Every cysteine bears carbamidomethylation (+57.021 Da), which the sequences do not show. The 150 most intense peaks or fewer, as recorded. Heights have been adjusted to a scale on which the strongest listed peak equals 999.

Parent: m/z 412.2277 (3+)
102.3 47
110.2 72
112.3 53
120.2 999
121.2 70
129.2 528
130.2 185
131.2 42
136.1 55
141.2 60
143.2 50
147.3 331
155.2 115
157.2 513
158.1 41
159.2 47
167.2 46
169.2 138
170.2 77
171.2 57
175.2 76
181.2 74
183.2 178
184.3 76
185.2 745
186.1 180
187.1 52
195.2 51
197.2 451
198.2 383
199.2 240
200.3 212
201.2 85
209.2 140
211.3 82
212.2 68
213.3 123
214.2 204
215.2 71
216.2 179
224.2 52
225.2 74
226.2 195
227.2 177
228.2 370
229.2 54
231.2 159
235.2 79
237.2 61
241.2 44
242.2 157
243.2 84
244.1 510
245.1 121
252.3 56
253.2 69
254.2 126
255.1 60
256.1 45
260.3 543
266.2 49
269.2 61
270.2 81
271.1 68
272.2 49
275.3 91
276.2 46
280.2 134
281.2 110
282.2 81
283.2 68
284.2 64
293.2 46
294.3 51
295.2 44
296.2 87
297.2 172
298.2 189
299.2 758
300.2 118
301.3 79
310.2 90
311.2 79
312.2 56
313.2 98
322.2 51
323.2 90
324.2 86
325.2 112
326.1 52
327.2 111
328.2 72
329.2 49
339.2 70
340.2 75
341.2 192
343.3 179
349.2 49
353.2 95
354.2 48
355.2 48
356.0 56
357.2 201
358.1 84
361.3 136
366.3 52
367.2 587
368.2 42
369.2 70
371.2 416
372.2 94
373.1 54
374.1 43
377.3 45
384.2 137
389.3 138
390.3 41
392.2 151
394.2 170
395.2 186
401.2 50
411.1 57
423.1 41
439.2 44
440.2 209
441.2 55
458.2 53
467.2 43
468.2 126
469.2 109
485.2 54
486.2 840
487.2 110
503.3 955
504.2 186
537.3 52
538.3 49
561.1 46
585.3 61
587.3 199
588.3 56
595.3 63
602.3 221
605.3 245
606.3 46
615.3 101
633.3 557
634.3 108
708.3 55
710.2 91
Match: KIEDFVNELK [99%]
Chemical formula: C56H91N13O18
Theoretical neutral mass: 1233.6605 Da
Precursor error: +0.6 ppm
Share of listed intensity explained: 30%
Backbone bonds with an ion: 7 of 9
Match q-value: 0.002
Protein: Putative radical SAM superfamily protein 2 (SPN3US_0164, G5DEQ7)
Residues: 41-50
Organism: Salmonella phage
Observed mass: 1233.661 Da
Order not fixed by the main ion series: K1-E3
Peaks accounted for: imm(F) = 120.2; y1 = 147.3; a2 = 214.2; b2 or y2-H2O = 242.2; b4^2 = 244.1; y2 = 260.3; b3-H2O = 353.2; b3 = 371.2; y3 = 389.3; y3 13C = 390.3; b4-H2O = 468.2; b4 = 486.2; b4 13C = 487.2; y4 = 503.3; y4 13C = 504.2; y5 = 602.3; b5 = 633.3; b5 13C = 634.3

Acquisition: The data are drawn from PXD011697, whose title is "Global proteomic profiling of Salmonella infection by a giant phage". This sample is of Salmonella phage SPN3US origin. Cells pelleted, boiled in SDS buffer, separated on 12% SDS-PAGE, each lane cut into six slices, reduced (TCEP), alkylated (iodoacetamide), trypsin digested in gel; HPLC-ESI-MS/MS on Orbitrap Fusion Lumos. Sample conditions: material: cells; medium: M9CA medium with glucose. Peptides were produced with trypsin as the protease. The experiment used Orbitrap Fusion Lumos as its mass spectrometer. MS2 resolution: low (0.5 m/z tolerance).